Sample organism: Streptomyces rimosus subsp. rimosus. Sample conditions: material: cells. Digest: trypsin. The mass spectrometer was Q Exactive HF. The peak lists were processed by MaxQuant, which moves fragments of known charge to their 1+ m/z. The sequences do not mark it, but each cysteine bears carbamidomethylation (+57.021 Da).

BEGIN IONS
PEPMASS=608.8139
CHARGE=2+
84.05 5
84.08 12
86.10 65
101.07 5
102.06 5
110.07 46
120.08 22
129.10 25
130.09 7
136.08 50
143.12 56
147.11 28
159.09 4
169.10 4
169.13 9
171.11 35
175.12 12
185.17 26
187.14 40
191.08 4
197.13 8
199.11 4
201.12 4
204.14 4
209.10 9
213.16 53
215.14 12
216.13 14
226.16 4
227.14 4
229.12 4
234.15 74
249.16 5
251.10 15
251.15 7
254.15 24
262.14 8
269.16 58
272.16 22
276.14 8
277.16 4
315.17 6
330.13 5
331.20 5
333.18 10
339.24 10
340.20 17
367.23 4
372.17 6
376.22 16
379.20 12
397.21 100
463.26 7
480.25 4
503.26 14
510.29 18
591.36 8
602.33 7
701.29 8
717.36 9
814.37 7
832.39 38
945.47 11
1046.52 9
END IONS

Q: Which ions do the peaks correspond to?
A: 86.10 is imm L/I, 269.16 is y2, 143.12 is a2, 136.08 is imm Y, 110.07 is imm H, 187.14 is int LT-CO, 832.39 is y7, 171.11 is b2, 254.15 is b3-H2O, 272.16 is b3, 340.20 is y3, 503.26 is y4, 215.14 is int LT, 945.47 is y8, 717.36 is y6, 1046.52 is y9, 209.10 is int AH, 197.13 is int LT-H2O, 814.37 is y7-H2O, 251.15 is y2-H2O, 602.33 is y5, 372.17 is int YAH, 330.13 is int DDV, 201.12 is int LD-CO, 367.23 is b4-H2O, 229.12 is int LD

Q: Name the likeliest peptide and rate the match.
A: GLTLDDVYAHL, probability 99%

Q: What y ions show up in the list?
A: y2, y3, y4, y5, y6, y7, y8 and y9.